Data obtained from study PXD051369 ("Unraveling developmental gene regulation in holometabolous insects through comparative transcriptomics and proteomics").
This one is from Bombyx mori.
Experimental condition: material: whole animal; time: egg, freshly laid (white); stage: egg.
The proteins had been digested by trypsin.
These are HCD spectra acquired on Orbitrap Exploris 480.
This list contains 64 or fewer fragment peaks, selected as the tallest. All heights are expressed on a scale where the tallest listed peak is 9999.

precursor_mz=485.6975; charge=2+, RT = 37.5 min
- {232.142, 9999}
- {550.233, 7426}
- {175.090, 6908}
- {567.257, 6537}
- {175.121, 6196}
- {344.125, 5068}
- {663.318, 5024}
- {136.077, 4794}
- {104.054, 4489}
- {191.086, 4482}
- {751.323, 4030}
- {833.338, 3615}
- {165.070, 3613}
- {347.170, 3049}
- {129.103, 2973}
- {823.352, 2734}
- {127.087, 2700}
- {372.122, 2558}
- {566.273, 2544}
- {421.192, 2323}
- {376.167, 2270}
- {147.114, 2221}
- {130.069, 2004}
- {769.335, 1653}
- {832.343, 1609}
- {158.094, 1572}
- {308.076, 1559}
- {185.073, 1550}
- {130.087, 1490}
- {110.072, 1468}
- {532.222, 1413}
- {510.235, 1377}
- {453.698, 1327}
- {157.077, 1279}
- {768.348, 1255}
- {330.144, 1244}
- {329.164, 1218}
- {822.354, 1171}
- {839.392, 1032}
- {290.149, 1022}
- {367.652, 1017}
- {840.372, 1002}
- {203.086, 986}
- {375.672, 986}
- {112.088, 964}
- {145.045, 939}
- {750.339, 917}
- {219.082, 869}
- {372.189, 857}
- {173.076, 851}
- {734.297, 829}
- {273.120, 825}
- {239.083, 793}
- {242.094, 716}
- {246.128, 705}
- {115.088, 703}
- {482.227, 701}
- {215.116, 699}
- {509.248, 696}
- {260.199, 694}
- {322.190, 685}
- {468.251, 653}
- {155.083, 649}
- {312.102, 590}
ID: M[Oxidation]C[Carbamidomethyl]IEMDR
Probability correct: 99%
Monoisotopic mass: 969.3718 Da
Mass error: +8.9 ppm
Share of listed intensity explained: 26%
Cleavages seen: 6 of 6
Stretches of unproven order: none
Explained peaks: y4+ (550.233) | y1+ (175.121) | y5+ (663.318) | immonium M (104.054) | y6+ (823.352) | y3+ (421.192) | y1-NH3+ (158.094) | b2+ (308.076) | y4-H2O+ (532.222) | prec-CH4SO++ (453.698) | y2+ (290.149) | immonium R-NH3 (112.088) | y2-NH3+ (273.120)